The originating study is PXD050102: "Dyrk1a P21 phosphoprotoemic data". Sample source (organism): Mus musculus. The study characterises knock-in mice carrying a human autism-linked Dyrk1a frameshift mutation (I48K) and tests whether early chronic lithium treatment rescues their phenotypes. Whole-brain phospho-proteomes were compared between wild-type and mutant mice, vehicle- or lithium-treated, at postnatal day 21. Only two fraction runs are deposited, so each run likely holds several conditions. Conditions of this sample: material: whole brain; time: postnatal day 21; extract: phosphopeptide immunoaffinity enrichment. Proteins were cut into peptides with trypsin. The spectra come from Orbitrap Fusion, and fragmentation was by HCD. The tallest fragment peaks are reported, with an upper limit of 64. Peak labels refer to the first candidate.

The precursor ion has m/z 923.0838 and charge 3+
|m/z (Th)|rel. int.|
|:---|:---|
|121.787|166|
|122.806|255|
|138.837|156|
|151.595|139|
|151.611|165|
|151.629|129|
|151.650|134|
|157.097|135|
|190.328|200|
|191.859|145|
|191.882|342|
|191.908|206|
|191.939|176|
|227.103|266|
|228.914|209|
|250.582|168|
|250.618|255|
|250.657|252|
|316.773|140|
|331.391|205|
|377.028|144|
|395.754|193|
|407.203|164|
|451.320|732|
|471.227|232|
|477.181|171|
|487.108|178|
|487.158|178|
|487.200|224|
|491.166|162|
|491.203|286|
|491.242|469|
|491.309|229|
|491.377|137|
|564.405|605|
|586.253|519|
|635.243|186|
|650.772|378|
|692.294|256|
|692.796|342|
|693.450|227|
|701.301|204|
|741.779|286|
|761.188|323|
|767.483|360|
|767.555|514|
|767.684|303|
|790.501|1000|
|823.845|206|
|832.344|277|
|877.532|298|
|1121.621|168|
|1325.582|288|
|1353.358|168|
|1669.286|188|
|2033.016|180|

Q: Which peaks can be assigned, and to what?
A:
| m/z | ion |
|---|---|
| 395.754 | y4^2 |
| 451.320 | y1 |
| 471.227 | b5-H3PO4^2 |
| 564.405 | y2 |
| 586.253 | b7-H3PO4^2 |
| 635.243 | b7^2 |
| 650.772 | b8-H3PO4^2 |
| 693.450 | y3 |
| 701.301 | b9-H3PO4^2 |
| 790.501 | y4 |
| 832.344 | b11-H3PO4^2 |
| 877.532 | y5 |

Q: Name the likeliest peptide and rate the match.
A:
  [TMTpro]-S[Phospho]WHDEDDETFDESPELK[TMTpro] (99%)

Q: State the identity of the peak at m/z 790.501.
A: The peak at m/z 790.501 is the ion y4, which here means the last 4 residues (PELK), charge 1+.

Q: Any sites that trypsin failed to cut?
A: None were missed.

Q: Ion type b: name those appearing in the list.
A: b7.